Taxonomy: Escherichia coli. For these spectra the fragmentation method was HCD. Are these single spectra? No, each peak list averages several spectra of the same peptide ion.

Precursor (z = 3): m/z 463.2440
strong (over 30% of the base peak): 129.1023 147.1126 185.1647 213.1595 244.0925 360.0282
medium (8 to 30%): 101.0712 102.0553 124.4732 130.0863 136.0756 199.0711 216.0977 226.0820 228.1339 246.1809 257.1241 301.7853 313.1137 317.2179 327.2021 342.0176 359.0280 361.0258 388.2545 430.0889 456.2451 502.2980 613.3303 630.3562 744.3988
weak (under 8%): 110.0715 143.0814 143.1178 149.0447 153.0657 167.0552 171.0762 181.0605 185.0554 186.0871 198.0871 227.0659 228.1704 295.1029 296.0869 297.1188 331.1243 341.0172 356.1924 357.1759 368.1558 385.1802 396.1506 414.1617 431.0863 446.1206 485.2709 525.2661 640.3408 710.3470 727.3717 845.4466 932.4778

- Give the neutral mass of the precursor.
  Taking the proton mass 1.00728 off the m/z and then multiplying by 3 gives 1386.710 Da.

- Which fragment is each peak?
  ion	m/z
y_1 +K	147.1126
y_2 +V	246.1809
y_3 +A	317.2179
y_4 +A	388.2545
y_5 +N	502.2980
y_6 +Q	630.3562
y_7 +N	744.3988
y_8 +T	845.4466
y_9 +S	932.4778
b_2 +VI	213.1595
b_3 +N	327.2021
b_4 +E	456.2451
y_1-H2O	129.1023
y_1-NH3	130.0863
y_2-H2O	228.1704
y_5-NH3	485.2709
y_6-NH3	613.3303
y_7-NH3	727.3717
b_5-H2O	525.2661
a_2	185.1647
internal AA	143.0814
internal NA	186.0871
internal TN-H2O	198.0871
internal TN	216.0977
internal NE-H2O	226.0820
internal IN	228.1339
internal NE	244.0925
internal NAA	257.1241
internal NES-H2O	313.1137
internal NES	331.1243
internal NAAV	356.1924
internal INE	357.1759
internal QNAA	385.1802
Imm-Q	101.0712
Imm-E	102.0553

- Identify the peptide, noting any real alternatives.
  1. VINESTNQNAAVK (0.99)

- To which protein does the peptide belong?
  Protein translocase subunit SecF (secF, P0AG93), residues 117 to 129.

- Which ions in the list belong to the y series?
  y1, y2, y3, y4, y5, y6, y7, y8 and y9.

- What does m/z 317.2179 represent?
  The identity of the m/z 317.2179 peak is y_3: the last 3 residues (AVK), charge 1+.

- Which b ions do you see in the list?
  b2, b3 and b4.